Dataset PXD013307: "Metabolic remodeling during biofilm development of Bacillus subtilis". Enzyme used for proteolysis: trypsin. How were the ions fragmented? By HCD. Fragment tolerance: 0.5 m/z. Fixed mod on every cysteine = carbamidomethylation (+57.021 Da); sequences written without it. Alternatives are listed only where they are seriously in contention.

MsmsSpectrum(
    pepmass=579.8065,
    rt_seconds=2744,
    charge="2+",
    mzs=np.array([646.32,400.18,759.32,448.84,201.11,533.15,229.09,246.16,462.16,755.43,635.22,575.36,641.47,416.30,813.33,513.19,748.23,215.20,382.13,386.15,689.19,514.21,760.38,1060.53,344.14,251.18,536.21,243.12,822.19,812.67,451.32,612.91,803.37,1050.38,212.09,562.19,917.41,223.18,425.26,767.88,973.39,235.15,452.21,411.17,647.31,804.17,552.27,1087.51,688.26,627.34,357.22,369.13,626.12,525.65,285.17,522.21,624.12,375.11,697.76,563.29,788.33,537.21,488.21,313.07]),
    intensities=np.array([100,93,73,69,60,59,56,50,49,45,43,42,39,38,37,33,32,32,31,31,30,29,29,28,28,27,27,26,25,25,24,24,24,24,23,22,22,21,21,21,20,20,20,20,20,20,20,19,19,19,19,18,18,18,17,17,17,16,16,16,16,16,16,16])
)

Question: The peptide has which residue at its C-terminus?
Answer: R = arginine.

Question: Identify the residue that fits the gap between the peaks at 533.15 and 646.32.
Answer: The gap comes to 113.17. The residue that fits is leucine or isoleucine (L/I), residue mass 113.08.

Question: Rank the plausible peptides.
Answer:
  DFHLLFPNR | very high

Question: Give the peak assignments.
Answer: y5 (646.32); b3 (400.18); y6 (759.32); y7(2+) (448.84); y4 (533.15); b4 (513.19); b3-H2O (382.13); y3 (386.15); y6 isotope (760.38); a2 (235.15); y5 isotope (647.31); y3-NH3 (369.13); y8(2+) (522.21)

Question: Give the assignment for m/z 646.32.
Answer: The peak at m/z 646.32 comes from y5, that is, the last 5 residues (LFPNR), charge 1+.

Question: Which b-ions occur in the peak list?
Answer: b3 and b4.